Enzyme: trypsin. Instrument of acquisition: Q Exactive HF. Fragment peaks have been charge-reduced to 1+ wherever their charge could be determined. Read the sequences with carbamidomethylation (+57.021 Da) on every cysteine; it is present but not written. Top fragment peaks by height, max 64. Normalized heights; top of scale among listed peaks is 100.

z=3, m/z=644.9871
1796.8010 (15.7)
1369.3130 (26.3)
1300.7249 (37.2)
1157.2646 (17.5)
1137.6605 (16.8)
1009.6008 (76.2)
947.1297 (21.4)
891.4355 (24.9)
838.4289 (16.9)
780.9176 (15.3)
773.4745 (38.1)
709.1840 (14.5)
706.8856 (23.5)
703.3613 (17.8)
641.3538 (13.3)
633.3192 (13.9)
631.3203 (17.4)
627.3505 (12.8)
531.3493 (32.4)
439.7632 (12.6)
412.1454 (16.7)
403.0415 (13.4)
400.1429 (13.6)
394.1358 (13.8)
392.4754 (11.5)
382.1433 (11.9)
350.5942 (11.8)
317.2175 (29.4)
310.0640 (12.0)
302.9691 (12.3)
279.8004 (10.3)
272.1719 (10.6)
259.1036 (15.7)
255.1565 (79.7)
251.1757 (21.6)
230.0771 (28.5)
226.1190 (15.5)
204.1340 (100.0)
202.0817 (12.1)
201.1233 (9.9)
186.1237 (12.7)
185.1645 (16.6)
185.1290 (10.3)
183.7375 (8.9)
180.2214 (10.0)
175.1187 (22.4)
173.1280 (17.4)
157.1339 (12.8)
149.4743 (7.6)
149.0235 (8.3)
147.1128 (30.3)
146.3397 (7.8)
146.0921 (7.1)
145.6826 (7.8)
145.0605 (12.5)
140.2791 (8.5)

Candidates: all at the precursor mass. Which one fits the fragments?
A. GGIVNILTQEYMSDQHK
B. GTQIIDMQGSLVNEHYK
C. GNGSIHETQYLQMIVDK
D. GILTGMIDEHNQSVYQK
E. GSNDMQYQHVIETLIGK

GSNDMQYQHVIETLIGK, option E. Tally of matched b and y ions: 1 for A, 1 for B, 1 for C, 1 for D and 10 for E.

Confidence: confident, 99%
Ions assigned: 147.1128 [y1+]; 204.1340 [y2+]; 317.2175 [y3+]; 531.3493 [y5+]; 773.4745 [y7+]; 1009.6008 [y9+]; 1137.6605 [y10+]; 1300.7249 [y11+]; 145.0605 [b2+]; 259.1036 [b3+]; 186.1237 [y2-H2O+]